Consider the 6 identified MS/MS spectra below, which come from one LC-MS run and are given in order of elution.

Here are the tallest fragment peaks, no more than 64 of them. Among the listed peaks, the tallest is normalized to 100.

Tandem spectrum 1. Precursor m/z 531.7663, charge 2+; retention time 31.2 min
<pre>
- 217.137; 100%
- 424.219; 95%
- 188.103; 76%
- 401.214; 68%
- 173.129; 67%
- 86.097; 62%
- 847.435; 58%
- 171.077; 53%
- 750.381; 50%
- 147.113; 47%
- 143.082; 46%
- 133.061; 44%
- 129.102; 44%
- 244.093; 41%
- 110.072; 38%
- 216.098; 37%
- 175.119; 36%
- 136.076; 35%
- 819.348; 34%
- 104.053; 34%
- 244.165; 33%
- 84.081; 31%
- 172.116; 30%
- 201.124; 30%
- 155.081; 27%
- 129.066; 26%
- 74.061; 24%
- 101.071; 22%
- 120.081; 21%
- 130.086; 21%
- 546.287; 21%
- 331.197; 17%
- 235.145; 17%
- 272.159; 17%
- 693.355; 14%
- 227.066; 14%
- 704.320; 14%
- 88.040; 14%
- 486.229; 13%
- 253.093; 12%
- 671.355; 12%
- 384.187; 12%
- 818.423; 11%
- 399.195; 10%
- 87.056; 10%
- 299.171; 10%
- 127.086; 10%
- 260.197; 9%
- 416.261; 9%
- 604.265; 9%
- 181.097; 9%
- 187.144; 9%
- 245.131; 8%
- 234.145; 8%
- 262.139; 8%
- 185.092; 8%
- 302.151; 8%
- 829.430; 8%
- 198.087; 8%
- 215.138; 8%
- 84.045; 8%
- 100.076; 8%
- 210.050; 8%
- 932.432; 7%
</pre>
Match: NTPGFSQSPK - 99%
Assigned peaks:
<pre>
- 217.137; 100% <?>
- 424.219; 95% <y8(2+)>
- 188.103; 76% <a2>
- 401.214; 68% <?>
- 173.129; 67% <?>
- 86.097; 62% <?>
- 847.435; 58% <y8>
- 171.077; 53% <?>
- 750.381; 50% <y7>
- 147.113; 47% <y1>
- 143.082; 46% <?>
- 133.061; 44% <?>
- 129.102; 44% <y1-H2O>
- 244.093; 41% <?>
- 110.072; 38% <?>
- 216.098; 37% <b2>
- 175.119; 36% <?>
- 136.076; 35% <?>
- 819.348; 34% <b8>
- 104.053; 34% <?>
- 244.165; 33% <y2>
- 84.081; 31% <imm K-NH3>
- 172.116; 30% <?>
- 201.124; 30% <?>
- 155.081; 27% <?>
- 129.066; 26% <?>
- 74.061; 24% <imm T>
- 101.071; 22% <imm Q>
- 120.081; 21% <imm F>
- 130.086; 21% <y1-NH3>
- 546.287; 21% <y5>
- 331.197; 17% <y3>
- 235.145; 17% <?>
- 272.159; 17% <?>
- 693.355; 14% <y6>
- 227.066; 14% <?>
- 704.320; 14% <?>
- 88.040; 14% <?>
- 486.229; 13% <?>
- 253.093; 12% <?>
- 671.355; 12% <?>
- 384.187; 12% <?>
- 818.423; 11% <?>
- 399.195; 10% <?>
- 87.056; 10% <a1>
- 299.171; 10% <?>
- 127.086; 10% <?>
- 260.197; 9% <?>
- 416.261; 9% <?>
- 604.265; 9% <b6>
- 181.097; 9% <?>
- 187.144; 9% <?>
- 245.131; 8% <?>
- 234.145; 8% <?>
- 262.139; 8% <?>
- 185.092; 8% <?>
- 302.151; 8% <internal-PGF>
- 829.430; 8% <y8-H2O>
- 198.087; 8% <b2-H2O>
- 215.138; 8% <?>
- 84.045; 8% <imm Q-NH3>
- 100.076; 8% <?>
- 210.050; 8% <?>
- 932.432; 7% <?>
</pre>

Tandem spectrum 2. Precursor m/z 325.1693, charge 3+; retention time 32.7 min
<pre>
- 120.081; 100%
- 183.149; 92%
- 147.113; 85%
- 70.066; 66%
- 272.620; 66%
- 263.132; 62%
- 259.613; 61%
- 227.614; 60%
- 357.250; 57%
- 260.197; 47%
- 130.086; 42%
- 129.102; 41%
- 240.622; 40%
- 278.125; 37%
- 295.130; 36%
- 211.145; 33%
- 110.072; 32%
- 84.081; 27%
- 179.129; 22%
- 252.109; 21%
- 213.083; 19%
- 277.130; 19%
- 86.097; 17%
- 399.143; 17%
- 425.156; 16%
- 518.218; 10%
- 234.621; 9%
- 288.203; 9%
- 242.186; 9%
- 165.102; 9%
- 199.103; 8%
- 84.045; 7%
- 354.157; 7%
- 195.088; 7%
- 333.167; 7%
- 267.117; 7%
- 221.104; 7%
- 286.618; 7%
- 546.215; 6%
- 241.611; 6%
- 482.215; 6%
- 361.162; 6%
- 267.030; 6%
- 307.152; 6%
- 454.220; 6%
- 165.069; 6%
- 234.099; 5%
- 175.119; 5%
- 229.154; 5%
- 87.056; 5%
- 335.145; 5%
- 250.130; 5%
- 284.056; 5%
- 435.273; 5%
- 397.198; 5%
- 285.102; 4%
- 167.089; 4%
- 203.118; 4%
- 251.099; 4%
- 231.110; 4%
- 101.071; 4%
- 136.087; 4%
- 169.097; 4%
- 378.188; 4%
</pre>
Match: GGHM(ox)FAPLK - 99%
Assigned peaks:
<pre>
- 120.081; 100% <imm F>
- 183.149; 92% <?>
- 147.113; 85% <y1>
- 70.066; 66% <imm P>
- 272.620; 66% <?>
- 263.132; 62% <?>
- 259.613; 61% <?>
- 227.614; 60% <?>
- 357.250; 57% <y3>
- 260.197; 47% <y2>
- 130.086; 42% <y1-NH3>
- 129.102; 41% <y1-H2O>
- 240.622; 40% <?>
- 278.125; 37% <?>
- 295.130; 36% <?>
- 211.145; 33% <?>
- 110.072; 32% <imm H>
- 84.081; 27% <imm K-NH3>
- 179.129; 22% <y3(2+)>
- 252.109; 21% <b3>
- 213.083; 19% <?>
- 277.130; 19% <?>
- 86.097; 17% <imm L/I>
- 399.143; 17% <b4>
- 425.156; 16% <?>
- 518.218; 10% <a5>
- 234.621; 9% <?>
- 288.203; 9% <?>
- 242.186; 9% <y2-H2O>
- 165.102; 9% <?>
- 199.103; 8% <?>
- 84.045; 7% <?>
- 354.157; 7% <?>
- 195.088; 7% <?>
- 333.167; 7% <?>
- 267.117; 7% <?>
- 221.104; 7% <?>
- 286.618; 7% <?>
- 546.215; 6% <b5>
- 241.611; 6% <?>
- 482.215; 6% <b5-CH4SO>
- 361.162; 6% <?>
- 267.030; 6% <?>
- 307.152; 6% <?>
- 454.220; 6% <?>
- 165.069; 6% <?>
- 234.099; 5% <b3-H2O>
- 175.119; 5% <?>
- 229.154; 5% <?>
- 87.056; 5% <a2>
- 335.145; 5% <b4-CH4SO>
- 250.130; 5% <?>
- 284.056; 5% <?>
- 435.273; 5% <?>
- 397.198; 5% <?>
- 285.102; 4% <?>
- 167.089; 4% <?>
- 203.118; 4% <?>
- 251.099; 4% <?>
- 231.110; 4% <?>
- 101.071; 4% <?>
- 136.087; 4% <?>
- 169.097; 4% <?>
- 378.188; 4% <?>
</pre>

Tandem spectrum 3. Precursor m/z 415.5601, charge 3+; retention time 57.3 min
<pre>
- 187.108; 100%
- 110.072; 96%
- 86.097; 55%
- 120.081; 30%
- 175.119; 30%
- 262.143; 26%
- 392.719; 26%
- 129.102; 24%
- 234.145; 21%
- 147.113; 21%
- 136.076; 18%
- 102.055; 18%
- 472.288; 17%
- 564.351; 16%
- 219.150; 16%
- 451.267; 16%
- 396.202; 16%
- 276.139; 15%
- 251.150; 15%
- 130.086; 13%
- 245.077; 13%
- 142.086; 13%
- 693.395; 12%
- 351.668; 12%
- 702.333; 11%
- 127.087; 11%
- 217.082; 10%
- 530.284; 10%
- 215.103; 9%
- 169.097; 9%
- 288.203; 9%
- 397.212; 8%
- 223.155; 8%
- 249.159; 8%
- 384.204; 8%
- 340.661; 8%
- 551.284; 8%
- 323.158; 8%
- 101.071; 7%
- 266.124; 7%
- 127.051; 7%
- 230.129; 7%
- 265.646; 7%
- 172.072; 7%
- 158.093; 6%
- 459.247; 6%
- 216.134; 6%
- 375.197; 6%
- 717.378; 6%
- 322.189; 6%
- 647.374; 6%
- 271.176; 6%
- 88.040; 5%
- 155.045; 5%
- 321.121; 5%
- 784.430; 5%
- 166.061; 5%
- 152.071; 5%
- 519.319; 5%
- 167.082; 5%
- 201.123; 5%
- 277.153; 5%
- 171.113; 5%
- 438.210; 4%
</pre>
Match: DVFVHQTAISK - 95%
Assigned peaks:
<pre>
- 187.108; 100% <a2>
- 110.072; 96% <imm H>
- 86.097; 55% <imm L/I>
- 120.081; 30% <imm F>
- 175.119; 30% <?>
- 262.143; 26% <?>
- 392.719; 26% <y7(2+)>
- 129.102; 24% <y1-H2O>
- 234.145; 21% <y2>
- 147.113; 21% <y1>
- 136.076; 18% <?>
- 102.055; 18% <?>
- 472.288; 17% <?>
- 564.351; 16% <?>
- 219.150; 16% <?>
- 451.267; 16% <?>
- 396.202; 16% <?>
- 276.139; 15% <?>
- 251.150; 15% <?>
- 130.086; 13% <y1-NH3>
- 245.077; 13% <?>
- 142.086; 13% <?>
- 693.395; 12% <?>
- 351.668; 12% <?>
- 702.333; 11% <?>
- 127.087; 11% <?>
- 217.082; 10% <?>
- 530.284; 10% <?>
- 215.103; 9% <b2>
- 169.097; 9% <?>
- 288.203; 9% <?>
- 397.212; 8% <?>
- 223.155; 8% <?>
- 249.159; 8% <?>
- 384.204; 8% <y7-NH3(2+)>
- 340.661; 8% <?>
- 551.284; 8% <?>
- 323.158; 8% <?>
- 101.071; 7% <imm Q>
- 266.124; 7% <internal-HQ>
- 127.051; 7% <?>
- 230.129; 7% <?>
- 265.646; 7% <?>
- 172.072; 7% <?>
- 158.093; 6% <?>
- 459.247; 6% <?>
- 216.134; 6% <y2-H2O>
- 375.197; 6% <?>
- 717.378; 6% <?>
- 322.189; 6% <?>
- 647.374; 6% <y6>
- 271.176; 6% <?>
- 88.040; 5% <a1>
- 155.045; 5% <?>
- 321.121; 5% <?>
- 784.430; 5% <y7>
- 166.061; 5% <?>
- 152.071; 5% <?>
- 519.319; 5% <y5>
- 167.082; 5% <?>
- 201.123; 5% <y4-NH3(2+)>
- 277.153; 5% <?>
- 171.113; 5% <?>
- 438.210; 4% <internal-HQTA>
</pre>

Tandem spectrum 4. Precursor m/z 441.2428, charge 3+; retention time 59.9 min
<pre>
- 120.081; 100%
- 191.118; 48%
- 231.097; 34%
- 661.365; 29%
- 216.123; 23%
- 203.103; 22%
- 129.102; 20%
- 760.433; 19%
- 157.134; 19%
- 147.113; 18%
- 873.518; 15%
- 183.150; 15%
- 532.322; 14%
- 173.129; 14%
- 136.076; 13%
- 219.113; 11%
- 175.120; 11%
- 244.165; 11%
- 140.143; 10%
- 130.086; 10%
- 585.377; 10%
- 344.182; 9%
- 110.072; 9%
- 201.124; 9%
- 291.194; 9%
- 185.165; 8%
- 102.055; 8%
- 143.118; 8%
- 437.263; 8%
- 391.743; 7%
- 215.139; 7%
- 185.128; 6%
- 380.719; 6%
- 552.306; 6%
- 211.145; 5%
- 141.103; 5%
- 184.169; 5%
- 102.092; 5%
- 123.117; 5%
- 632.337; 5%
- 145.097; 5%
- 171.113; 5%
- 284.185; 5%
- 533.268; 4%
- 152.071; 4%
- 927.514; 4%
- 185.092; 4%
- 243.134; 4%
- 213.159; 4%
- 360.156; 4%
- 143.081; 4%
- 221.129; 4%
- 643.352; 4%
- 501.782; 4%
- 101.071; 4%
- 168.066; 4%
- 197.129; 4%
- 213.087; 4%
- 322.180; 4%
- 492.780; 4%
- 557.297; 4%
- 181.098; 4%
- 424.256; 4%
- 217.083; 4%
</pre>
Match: AFTELVETQRK - 99%
Assigned peaks:
<pre>
- 120.081; 100% <imm F>
- 191.118; 48% <a2>
- 231.097; 34% <internal-TE>
- 661.365; 29% <prec(2+)>
- 216.123; 23% <?>
- 203.103; 22% <internal-TE-CO>
- 129.102; 20% <y1-H2O>
- 760.433; 19% <y6>
- 157.134; 19% <?>
- 147.113; 18% <y1>
- 873.518; 15% <y7>
- 183.150; 15% <?>
- 532.322; 14% <y4>
- 173.129; 14% <?>
- 136.076; 13% <?>
- 219.113; 11% <b2>
- 175.120; 11% <?>
- 244.165; 11% <?>
- 140.143; 10% <?>
- 130.086; 10% <y1-NH3>
- 585.377; 10% <?>
- 344.182; 9% <internal-TEL>
- 110.072; 9% <?>
- 201.124; 9% <?>
- 291.194; 9% <?>
- 185.165; 8% <internal-LV-CO>
- 102.055; 8% <imm E>
- 143.118; 8% <?>
- 437.263; 8% <y7(2+)>
- 391.743; 7% <?>
- 215.139; 7% <internal-EL-CO>
- 185.128; 6% <?>
- 380.719; 6% <y6(2+)>
- 552.306; 6% <y9(2+)>
- 211.145; 5% <?>
- 141.103; 5% <?>
- 184.169; 5% <?>
- 102.092; 5% <?>
- 123.117; 5% <?>
- 632.337; 5% <?>
- 145.097; 5% <?>
- 171.113; 5% <?>
- 284.185; 5% <?>
- 533.268; 4% <?>
- 152.071; 4% <?>
- 927.514; 4% <?>
- 185.092; 4% <?>
- 243.134; 4% <internal-EL>
- 213.159; 4% <internal-LV>
- 360.156; 4% <?>
- 143.081; 4% <?>
- 221.129; 4% <?>
- 643.352; 4% <b6-H2O>
- 501.782; 4% <y8(2+)>
- 101.071; 4% <imm Q>
- 168.066; 4% <?>
- 197.129; 4% <?>
- 213.087; 4% <internal-TE-H2O>
- 322.180; 4% <y5-H2O(2+)>
- 492.780; 4% <y8-H2O(2+)>
- 557.297; 4% <?>
- 181.098; 4% <?>
- 424.256; 4% <?>
- 217.083; 4% <?>
</pre>

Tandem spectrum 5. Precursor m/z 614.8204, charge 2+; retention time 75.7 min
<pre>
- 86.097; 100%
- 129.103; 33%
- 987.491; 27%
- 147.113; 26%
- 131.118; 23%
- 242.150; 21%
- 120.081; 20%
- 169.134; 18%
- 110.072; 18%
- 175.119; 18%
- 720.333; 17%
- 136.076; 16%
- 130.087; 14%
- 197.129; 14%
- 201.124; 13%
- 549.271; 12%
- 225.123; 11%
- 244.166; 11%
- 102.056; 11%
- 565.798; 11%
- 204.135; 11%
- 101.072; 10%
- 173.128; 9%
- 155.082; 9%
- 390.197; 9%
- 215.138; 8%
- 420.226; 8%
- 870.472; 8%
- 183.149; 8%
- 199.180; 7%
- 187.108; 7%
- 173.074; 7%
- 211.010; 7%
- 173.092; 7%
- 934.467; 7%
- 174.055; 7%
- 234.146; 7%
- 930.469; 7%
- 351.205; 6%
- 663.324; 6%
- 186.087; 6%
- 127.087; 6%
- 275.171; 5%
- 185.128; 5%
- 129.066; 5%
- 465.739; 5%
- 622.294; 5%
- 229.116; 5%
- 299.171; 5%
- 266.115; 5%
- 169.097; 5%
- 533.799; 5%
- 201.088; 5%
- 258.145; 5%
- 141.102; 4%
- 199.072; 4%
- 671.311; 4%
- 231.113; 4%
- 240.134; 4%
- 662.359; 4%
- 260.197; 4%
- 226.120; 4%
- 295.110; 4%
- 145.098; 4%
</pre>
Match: IQGPIGNEWSK - 99%
Assigned peaks:
<pre>
- 86.097; 100% <imm L/I>
- 129.103; 33% <y1-H2O>
- 987.491; 27% <y9>
- 147.113; 26% <y1>
- 131.118; 23% <?>
- 242.150; 21% <b2>
- 120.081; 20% <?>
- 169.134; 18% <?>
- 110.072; 18% <?>
- 175.119; 18% <?>
- 720.333; 17% <y6>
- 136.076; 16% <?>
- 130.087; 14% <y1-NH3>
- 197.129; 14% <?>
- 201.124; 13% <?>
- 549.271; 12% <y4>
- 225.123; 11% <b2-NH3>
- 244.166; 11% <?>
- 102.056; 11% <imm E>
- 565.798; 11% <?>
- 204.135; 11% <?>
- 101.072; 10% <imm Q>
- 173.128; 9% <?>
- 155.082; 9% <?>
- 390.197; 9% <?>
- 215.138; 8% <?>
- 420.226; 8% <y3>
- 870.472; 8% <?>
- 183.149; 8% <?>
- 199.180; 7% <?>
- 187.108; 7% <?>
- 173.074; 7% <?>
- 211.010; 7% <?>
- 173.092; 7% <?>
- 934.467; 7% <?>
- 174.055; 7% <?>
- 234.146; 7% <y2>
- 930.469; 7% <y8>
- 351.205; 6% <?>
- 663.324; 6% <?>
- 186.087; 6% <?>
- 127.087; 6% <?>
- 275.171; 5% <?>
- 185.128; 5% <?>
- 129.066; 5% <?>
- 465.739; 5% <y8(2+)>
- 622.294; 5% <?>
- 229.116; 5% <?>
- 299.171; 5% <b3>
- 266.115; 5% <?>
- 169.097; 5% <?>
- 533.799; 5% <?>
- 201.088; 5% <?>
- 258.145; 5% <?>
- 141.102; 4% <?>
- 199.072; 4% <?>
- 671.311; 4% <?>
- 231.113; 4% <?>
- 240.134; 4% <?>
- 662.359; 4% <b7-H2O>
- 260.197; 4% <?>
- 226.120; 4% <?>
- 295.110; 4% <?>
- 145.098; 4% <?>
</pre>

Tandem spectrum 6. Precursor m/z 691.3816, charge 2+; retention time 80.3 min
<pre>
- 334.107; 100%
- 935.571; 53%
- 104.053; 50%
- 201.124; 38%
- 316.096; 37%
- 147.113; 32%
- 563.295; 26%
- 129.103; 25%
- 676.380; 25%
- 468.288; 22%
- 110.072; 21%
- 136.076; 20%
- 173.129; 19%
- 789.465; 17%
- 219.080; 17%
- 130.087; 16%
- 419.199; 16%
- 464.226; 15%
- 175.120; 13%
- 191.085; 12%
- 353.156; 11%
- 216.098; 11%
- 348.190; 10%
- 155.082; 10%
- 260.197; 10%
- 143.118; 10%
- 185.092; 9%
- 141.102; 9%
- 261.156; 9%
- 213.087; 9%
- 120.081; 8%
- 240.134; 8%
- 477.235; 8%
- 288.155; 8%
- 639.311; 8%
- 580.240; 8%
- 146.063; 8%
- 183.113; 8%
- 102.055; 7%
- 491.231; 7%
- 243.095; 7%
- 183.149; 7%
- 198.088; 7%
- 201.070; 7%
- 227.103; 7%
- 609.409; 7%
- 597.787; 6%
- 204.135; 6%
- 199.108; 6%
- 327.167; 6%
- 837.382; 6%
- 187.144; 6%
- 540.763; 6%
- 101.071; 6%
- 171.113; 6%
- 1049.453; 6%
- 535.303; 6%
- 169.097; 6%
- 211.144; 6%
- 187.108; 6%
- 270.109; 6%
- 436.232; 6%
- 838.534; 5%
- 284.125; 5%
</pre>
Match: MSDIPTQHVLLK - 99%
Assigned peaks:
<pre>
- 334.107; 100% <b3>
- 935.571; 53% <y8>
- 104.053; 50% <imm M>
- 201.124; 38% <?>
- 316.096; 37% <b3-H2O>
- 147.113; 32% <y1>
- 563.295; 26% <internal-PTQHV>
- 129.103; 25% <y1-H2O>
- 676.380; 25% <internal-PTQHVL>
- 468.288; 22% <y8(2+)>
- 110.072; 21% <imm H>
- 136.076; 20% <?>
- 173.129; 19% <?>
- 789.465; 17% <?>
- 219.080; 17% <b2>
- 130.087; 16% <y1-NH3>
- 419.199; 16% <?>
- 464.226; 15% <internal-PTQH>
- 175.120; 13% <?>
- 191.085; 12% <a2>
- 353.156; 11% <?>
- 216.098; 11% <?>
- 348.190; 10% <?>
- 155.082; 10% <?>
- 260.197; 10% <y2>
- 143.118; 10% <?>
- 185.092; 9% <?>
- 141.102; 9% <?>
- 261.156; 9% <?>
- 213.087; 9% <?>
- 120.081; 8% <?>
- 240.134; 8% <?>
- 477.235; 8% <?>
- 288.155; 8% <?>
- 639.311; 8% <?>
- 580.240; 8% <?>
- 146.063; 8% <?>
- 183.113; 8% <?>
- 102.055; 7% <?>
- 491.231; 7% <?>
- 243.095; 7% <?>
- 183.149; 7% <internal-IP-CO>
- 198.088; 7% <?>
- 201.070; 7% <b2-H2O>
- 227.103; 7% <?>
- 609.409; 7% <y5>
- 597.787; 6% <?>
- 204.135; 6% <?>
- 199.108; 6% <internal-PT>
- 327.167; 6% <internal-PTQ>
- 837.382; 6% <?>
- 187.144; 6% <?>
- 540.763; 6% <?>
- 101.071; 6% <imm Q>
- 171.113; 6% <internal-PT-CO>
- 1049.453; 6% <?>
- 535.303; 6% <?>
- 169.097; 6% <?>
- 211.144; 6% <internal-IP>
- 187.108; 6% <?>
- 270.109; 6% <?>
- 436.232; 6% <?>
- 838.534; 5% <?>
- 284.125; 5% <?>
</pre>

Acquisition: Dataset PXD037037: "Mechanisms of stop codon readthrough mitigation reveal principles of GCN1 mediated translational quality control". The study's record names Caenorhabditis elegans and Homo sapiens. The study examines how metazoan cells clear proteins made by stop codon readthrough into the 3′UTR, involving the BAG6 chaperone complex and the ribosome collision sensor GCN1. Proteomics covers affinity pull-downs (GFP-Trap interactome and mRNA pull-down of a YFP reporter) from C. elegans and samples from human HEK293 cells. Proteins were cut into peptides with trypsin. These are HCD spectra acquired on Q Exactive HF.